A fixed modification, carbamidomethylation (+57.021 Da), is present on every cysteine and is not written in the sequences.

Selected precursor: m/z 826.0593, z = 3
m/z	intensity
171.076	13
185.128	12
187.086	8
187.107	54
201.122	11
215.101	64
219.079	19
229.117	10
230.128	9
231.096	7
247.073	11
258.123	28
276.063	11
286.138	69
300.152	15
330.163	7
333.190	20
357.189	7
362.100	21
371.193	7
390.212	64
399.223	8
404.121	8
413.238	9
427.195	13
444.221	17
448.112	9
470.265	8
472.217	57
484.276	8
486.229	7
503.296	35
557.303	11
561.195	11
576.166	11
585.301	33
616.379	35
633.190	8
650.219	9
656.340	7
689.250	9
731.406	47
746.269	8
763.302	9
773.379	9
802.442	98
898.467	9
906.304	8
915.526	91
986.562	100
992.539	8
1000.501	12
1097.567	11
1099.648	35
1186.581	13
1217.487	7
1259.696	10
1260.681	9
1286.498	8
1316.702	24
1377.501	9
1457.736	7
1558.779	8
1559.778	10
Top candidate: DVAWLGDCDQGCLALADLLGWK
Posterior probability: 99%
Other candidates: none
Modifications: only the fixed ones | Precursor mass error: -0.1 ppm | Backbone bonds with an ion: 16 of 21 | Organism: Mus musculus | Order not fixed by the main ion series: D1-V2, G6-C8, D9-Q10, W21-K22
Annotated peaks: y2 333.19, y3 390.21, y4 503.30, y5 616.38, y6 731.41, y7 802.44, y8 915.53, y9 986.56, y10 1099.65, y12 1316.70, y14 1559.78, b2 215.10, b3 286.14, b4 472.22, b5 585.30, b11 1217.49, a2 187.11, a4 444.22, a5 557.30, int. LA 185.13, int. DL-CO 201.12, int. DL 229.12, int. AW-CO 230.13, int. AW 258.12, int. DC 276.06, int. LAD 300.15, int. VAW 357.19, int. ALAD 371.19, int. DLLG 399.22, int. CDQ 404.12, int. LADL 413.24, int. GDCD 448.11

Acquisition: The sample originates from Mus musculus. Proteolysis: trypsin. The spectra come from Q Exactive Plus, and fragmentation was by HCD.